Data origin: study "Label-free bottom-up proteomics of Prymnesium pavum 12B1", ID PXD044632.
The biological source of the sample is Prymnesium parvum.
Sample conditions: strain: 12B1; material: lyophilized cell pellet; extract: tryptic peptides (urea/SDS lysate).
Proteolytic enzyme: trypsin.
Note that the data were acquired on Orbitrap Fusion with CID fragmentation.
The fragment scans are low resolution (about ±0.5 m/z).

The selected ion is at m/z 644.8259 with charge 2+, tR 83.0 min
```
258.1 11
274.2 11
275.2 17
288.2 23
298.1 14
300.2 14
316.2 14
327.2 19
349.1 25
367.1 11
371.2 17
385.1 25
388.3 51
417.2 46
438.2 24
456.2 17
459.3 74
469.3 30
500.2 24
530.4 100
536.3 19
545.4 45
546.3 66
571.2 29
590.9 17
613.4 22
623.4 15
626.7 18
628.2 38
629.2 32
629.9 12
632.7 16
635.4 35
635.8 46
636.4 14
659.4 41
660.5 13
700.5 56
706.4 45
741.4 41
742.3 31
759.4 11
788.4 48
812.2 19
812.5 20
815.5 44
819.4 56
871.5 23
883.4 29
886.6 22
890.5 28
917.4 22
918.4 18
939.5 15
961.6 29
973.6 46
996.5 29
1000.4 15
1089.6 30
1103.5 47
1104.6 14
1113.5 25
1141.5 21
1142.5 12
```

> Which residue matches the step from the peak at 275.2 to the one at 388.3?
gap=113.1; residue=leucine or isoleucine (L/I); residue mass=113.1

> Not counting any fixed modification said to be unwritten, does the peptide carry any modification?
None to report.

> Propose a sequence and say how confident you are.
EWSADGLAALQK - high, 99%

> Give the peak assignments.
530.4 (y5); 459.3 (y4); 700.5 (y7); 388.3 (y3); 635.8 (precursor-H2O^2); 973.6 (y10); 815.5 (y8); 741.4 (b7-H2O); 628.2 (b6-H2O); 996.5 (b10-H2O); 883.4 (b9-H2O); 571.2 (b5-H2O); 385.1 (b3-H2O); 288.2 (a2); 886.6 (y9); 275.2 (y2); 456.2 (b4-H2O); 298.1 (b2-H2O); 316.2 (b2); 258.1 (y2-NH3); 759.4 (b7)